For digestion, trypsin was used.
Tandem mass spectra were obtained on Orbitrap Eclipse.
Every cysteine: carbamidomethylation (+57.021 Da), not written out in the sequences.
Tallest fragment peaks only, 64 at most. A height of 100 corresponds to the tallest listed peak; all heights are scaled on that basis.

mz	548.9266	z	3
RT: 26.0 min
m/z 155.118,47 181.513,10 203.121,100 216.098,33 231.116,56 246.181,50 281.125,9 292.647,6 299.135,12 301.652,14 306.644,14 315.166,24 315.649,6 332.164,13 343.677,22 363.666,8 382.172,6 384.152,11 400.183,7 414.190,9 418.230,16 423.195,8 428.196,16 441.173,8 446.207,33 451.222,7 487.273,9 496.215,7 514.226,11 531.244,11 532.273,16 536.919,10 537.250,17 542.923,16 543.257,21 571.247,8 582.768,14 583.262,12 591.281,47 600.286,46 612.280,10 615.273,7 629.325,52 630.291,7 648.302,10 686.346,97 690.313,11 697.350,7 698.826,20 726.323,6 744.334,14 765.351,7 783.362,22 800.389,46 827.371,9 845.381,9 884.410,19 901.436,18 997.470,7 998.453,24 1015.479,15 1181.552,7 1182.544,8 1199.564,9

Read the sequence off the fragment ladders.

Precursor (3+) at m/z 548.9266: neutral mass 1643.758 Da.

y series (read from the C-terminus; start 19.018, water plus a proton):
y2 246.181: +227.163 = a gap that fits K + V (order open)
y4 418.230: +172.049 = a gap that fits D + G (order open)
y5 532.273: +114.043 = N
y6 629.325: +97.052 = P
y7 686.346: +57.021 = G
y8 800.389: +114.043 = N
y9 901.436: +101.047 = T
y10 1015.479: +114.043 = N
y12 1199.564: +184.085 = a gap that fits P + S (order open)
Step from the final y ion to the whole peptide (MH+): 445.20 = a stretch of undetermined residues

Beginning at a proton (1.007), read the b ions from the N-terminus:
b2 231.116: +230.109 = a gap that fits E + T, or M + V (order open)
b3 332.164: +101.048 = T
b4 446.207: +114.043 = N
b5 543.257: +97.050 = P
b6 630.291: +87.034 = S
b7 744.334: +114.043 = N
b8 845.381: +101.047 = T

Together the steps give [230.109]TNPSNTNGPN[172.049][227.163], with each open stretch written as its mass.

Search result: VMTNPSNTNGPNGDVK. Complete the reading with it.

Gap 230.109 -> VM (230.109)
Gap 172.049 -> GD (172.048)
Gap 227.163 -> VK (227.163)
Peptide mass: 1643.757 Da (calculated).

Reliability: secure
Identified fragments: 246.181 y2 | 418.230 y4 | 532.273 y5 | 629.325 y6 | 315.166 y6^2 | 686.346 y7 | 343.677 y7^2 | 800.389 y8 | 901.436 y9 | 451.222 y9^2 | 1015.479 y10 | 1199.564 y12 | 600.286 y12^2 | 231.116 b2 | 332.164 b3 | 446.207 b4 | 543.257 b5 | 630.291 b6 | 744.334 b7 | 845.381 b8 | 783.362 y8-17 | 884.410 y9-17 | 997.470 y10-18 | 1181.552 y12-18 | 1182.544 y12-17 | 591.281 y12-18^2 | 648.302 y13-18^2 | 698.826 y14-18^2 | 428.196 b4-18 | 612.280 b6-18 | 726.323 b7-18 | 827.371 b8-18 | 203.121 a2 | 542.923 p-18^3 | 216.098 internal-TN | 281.125 internal-NPS-18 | 299.135 internal-NPS | 384.152 internal-PNGD | 400.183 internal-TNPS | 514.226 internal-PSNTN | 571.247 internal-PSNTNG